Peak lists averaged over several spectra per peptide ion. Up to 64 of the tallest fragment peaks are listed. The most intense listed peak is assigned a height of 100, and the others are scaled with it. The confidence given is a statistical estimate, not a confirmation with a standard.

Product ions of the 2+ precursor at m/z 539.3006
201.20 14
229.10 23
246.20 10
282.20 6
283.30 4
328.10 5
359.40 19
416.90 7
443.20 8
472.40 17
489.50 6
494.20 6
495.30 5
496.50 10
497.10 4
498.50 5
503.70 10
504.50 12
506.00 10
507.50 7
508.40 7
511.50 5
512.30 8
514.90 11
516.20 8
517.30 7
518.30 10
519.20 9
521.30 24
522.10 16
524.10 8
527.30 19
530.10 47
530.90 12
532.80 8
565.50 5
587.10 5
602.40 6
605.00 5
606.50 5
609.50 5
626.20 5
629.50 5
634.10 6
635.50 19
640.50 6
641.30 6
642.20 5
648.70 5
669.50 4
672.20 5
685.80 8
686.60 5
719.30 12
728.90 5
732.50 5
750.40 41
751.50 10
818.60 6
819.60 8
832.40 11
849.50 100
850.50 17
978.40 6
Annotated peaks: 246.20 y(2) +AR, 359.40 y(3) +L, 472.40 y(4) +L, 635.50 y(5) +Y, 750.40 y(6) +D, 849.50 y(7) +V, 978.40 y(8) +E, 229.10 b(2) +VE, 328.10 b(3) +V, 443.20 b(4) +D, 719.30 b(6) +YL, 832.40 b(7) +L, 732.50 y(6)-H2O, 201.20 a(2), 530.10 p-H2O++, 751.50 y(6) isotope, 850.50 y(7) isotope
Best match: VEVDYLLAR
ID confidence: 99%
Modified residues: none | Chemical formula: C49H80N12O15 | Calculated monoisotopic mass: 1076.5866 Da | Bond coverage: 7 of 8

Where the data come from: The sample was sourced from Schizosaccharomyces pombe. Peptides were fragmented with CID. Fragment m/z values are accurate only to about 0.5.